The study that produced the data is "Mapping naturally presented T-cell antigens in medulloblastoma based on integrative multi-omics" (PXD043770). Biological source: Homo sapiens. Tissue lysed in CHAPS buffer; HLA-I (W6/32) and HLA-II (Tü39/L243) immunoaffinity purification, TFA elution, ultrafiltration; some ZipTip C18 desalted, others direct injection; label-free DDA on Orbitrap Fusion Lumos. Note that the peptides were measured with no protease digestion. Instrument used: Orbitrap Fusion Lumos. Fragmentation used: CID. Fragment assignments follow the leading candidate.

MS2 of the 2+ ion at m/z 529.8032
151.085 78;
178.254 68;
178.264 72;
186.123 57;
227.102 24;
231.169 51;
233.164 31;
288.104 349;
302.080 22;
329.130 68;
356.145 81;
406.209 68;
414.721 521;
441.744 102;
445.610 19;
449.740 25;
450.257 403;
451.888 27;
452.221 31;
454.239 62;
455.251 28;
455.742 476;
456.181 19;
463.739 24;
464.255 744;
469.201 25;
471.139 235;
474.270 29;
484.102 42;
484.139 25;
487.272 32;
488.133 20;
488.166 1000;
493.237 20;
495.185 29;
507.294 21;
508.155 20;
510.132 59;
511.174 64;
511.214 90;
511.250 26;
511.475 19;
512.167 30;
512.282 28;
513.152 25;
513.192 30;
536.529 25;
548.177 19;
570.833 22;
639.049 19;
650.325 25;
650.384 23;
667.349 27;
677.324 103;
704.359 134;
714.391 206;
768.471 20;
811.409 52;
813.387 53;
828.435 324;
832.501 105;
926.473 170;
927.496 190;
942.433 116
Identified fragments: 227.102: b2 | 231.169: y2 | 406.209: b7-NH3 2+ | 414.721: b7 2+ | 454.239: b4 | 455.251: b8-H2O 2+ | 455.742: b8-NH3 2+ | 464.255: b8 2+ | 474.270: internal FLNV | 714.391: b6 | 811.409: b7-NH3 | 828.435: b7 | 832.501: y7 | 927.496: b8
Candidate: PEARFLNVI (prob. 0.99)
Mods: none
Elemental formula: C49H79N13O13
Calculated mass: 1057.5920 Da
Matched intensity: 41%
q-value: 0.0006
Source protein: Lysine-specific demethylase 4B (KDM4B, O94953)
Location: 825-833
Measured neutral mass: 1057.592 Da
Order not shown by the fragments: P1-E2, A3-R4, F5-L6